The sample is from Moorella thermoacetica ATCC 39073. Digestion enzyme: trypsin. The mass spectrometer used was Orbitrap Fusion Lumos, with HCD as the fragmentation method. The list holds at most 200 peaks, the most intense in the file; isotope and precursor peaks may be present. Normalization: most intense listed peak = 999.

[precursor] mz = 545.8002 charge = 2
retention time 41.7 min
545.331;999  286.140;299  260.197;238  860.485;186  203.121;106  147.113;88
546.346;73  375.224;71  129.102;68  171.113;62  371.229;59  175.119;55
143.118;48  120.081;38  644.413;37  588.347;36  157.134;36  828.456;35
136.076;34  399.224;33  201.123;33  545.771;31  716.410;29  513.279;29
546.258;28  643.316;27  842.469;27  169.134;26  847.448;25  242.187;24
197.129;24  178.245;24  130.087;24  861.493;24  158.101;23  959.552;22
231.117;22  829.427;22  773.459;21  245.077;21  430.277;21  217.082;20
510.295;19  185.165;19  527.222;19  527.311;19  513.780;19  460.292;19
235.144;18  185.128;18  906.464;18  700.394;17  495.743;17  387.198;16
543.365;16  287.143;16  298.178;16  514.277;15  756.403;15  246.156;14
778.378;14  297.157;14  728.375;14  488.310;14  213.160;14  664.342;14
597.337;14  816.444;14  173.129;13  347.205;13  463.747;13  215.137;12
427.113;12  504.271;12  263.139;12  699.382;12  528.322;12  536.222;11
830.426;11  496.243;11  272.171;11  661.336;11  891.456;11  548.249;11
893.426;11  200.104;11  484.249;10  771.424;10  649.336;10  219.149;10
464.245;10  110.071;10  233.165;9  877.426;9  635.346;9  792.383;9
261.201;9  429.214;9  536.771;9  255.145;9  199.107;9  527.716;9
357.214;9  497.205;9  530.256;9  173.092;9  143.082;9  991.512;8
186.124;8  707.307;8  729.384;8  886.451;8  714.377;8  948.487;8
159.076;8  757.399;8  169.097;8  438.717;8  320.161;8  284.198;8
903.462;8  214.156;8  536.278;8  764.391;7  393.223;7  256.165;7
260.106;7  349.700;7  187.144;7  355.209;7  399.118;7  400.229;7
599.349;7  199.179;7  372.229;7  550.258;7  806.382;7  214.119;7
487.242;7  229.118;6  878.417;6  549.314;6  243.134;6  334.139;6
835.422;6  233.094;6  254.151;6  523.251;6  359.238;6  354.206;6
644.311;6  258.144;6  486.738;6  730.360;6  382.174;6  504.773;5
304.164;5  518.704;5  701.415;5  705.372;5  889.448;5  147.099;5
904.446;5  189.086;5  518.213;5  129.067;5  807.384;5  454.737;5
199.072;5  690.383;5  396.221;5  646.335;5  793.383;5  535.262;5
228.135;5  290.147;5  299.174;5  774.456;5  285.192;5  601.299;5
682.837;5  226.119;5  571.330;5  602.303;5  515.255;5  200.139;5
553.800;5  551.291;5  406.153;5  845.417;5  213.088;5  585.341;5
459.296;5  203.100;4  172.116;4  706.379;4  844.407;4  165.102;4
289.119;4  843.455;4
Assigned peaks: y1 +R 175.12; y2 +A 246.16; y3 +I 359.24; y4 +A 430.28; y5 +I 543.37; y6 +T 644.41; y7 +E 773.46; y8 +S 860.49; y9 +V 959.55; b2 +MV 231.12; b5 +SET 548.25; b6 +I 661.34; y8-H2O 842.47; y8-NH3 843.46; b6-H2O 643.32; a2 203.12; AIA internal 256.17; y7 iso1 774.46; y8 iso1 861.49
ID: MVSETIAIAR
Estimated probability: 99%
PTMs: none
Chemical formula: C46H83N13O15S
Monoisotopic mass: 1089.5852 Da
Error: +0.6 ppm
Explained intensity: 14%
Backbone bonds with an ion: 9 of 9